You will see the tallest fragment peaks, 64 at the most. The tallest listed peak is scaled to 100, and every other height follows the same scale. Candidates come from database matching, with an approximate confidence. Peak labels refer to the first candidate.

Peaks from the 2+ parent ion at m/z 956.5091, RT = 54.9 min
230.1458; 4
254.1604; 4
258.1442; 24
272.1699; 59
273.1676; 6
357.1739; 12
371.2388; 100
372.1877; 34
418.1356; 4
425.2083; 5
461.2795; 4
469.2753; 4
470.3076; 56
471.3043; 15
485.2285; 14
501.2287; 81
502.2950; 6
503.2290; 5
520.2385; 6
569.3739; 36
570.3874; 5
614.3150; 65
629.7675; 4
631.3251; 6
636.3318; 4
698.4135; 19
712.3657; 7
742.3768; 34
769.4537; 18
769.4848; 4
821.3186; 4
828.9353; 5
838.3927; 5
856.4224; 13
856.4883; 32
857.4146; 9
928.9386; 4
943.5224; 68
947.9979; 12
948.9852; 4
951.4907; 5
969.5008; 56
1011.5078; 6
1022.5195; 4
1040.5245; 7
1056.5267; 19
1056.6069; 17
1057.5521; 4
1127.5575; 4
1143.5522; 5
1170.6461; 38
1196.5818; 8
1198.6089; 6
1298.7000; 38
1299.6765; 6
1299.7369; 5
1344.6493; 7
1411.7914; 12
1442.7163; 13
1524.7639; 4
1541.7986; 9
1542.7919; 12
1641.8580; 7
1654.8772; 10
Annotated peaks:
mz,ion
272.1699,y(2) +PR
371.2388,y(3) +V
470.3076,y(4) +V
569.3739,y(5) +V
698.4135,y(6) +E
769.4537,y(7) +A
856.4883,y(8) +S
943.5224,y(9) +S
1056.6069,y(10) +L
1170.6461,y(11) +N
1298.7000,y(12) +Q
1411.7914,y(13) +L
1654.8772,y(15) +NE
258.1442,b(2) +[+57.0215]-TV
372.1877,b(3) +N
501.2287,b(4) +E
614.3150,b(5) +L
742.3768,b(6) +Q
856.4224,b(7) +N
969.5008,b(8) +L
1056.5267,b(9) +S
1143.5522,b(10) +S
1442.7163,b(13) +AEV
1541.7986,b(14) +V
254.1604,y(2)-H2O
838.3927,b(7)-H2O
951.4907,b(8)-H2O
1196.5818,b(11)-H2O
1524.7639,b(14)-NH3
230.1458,a(2)
947.9979,precursor-NH3^2
357.1739,int NEL
469.2753,int LQNL
1542.7919,b(14) iso1
Likeliest peptide: [+57.0215]-TVNELQNLSSAEVVVPR (75%)

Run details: Species: Homo sapiens. Cleaved with trypsin.